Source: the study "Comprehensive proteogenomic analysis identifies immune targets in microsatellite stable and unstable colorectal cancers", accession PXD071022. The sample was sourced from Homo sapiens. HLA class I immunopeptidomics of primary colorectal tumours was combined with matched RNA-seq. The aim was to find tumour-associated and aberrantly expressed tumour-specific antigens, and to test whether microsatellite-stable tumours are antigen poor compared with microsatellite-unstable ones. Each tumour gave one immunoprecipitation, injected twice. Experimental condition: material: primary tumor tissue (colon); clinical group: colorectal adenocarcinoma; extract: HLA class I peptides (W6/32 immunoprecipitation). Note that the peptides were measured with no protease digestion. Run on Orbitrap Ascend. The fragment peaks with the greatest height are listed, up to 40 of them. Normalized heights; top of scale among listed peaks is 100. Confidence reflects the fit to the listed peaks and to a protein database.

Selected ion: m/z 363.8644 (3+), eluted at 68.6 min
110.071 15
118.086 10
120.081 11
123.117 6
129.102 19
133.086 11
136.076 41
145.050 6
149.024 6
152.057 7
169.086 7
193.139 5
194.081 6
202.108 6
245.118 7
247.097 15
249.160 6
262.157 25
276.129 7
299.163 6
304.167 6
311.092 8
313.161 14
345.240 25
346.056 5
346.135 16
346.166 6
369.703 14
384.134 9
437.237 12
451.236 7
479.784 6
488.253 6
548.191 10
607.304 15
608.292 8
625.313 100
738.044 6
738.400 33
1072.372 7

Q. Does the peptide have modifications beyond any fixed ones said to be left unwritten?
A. Negative.

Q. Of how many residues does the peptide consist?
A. Its length is 9 residues.

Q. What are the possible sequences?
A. {"KLMDHIYAV": "99%"}

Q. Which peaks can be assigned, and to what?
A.
b(5)+: 625.31
Y immonium: 136.08
b(6)+: 738.40
H immonium: 110.07
b(5)-H2O+: 607.30
b(6)++: 369.70
b(5)++: 313.16
y(1)+: 118.09
internal-MDH: 384.13
b(5)-NH3+: 608.29
b(7)++: 451.24
b(4)+: 488.25

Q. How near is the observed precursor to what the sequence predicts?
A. +2.3 ppm, based on a calculated m/z of 363.8636.

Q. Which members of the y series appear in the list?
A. y1.

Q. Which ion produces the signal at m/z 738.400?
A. At m/z 738.400: b(6)+, corresponding to the first 6 residues (KLMDHI), charge 1+.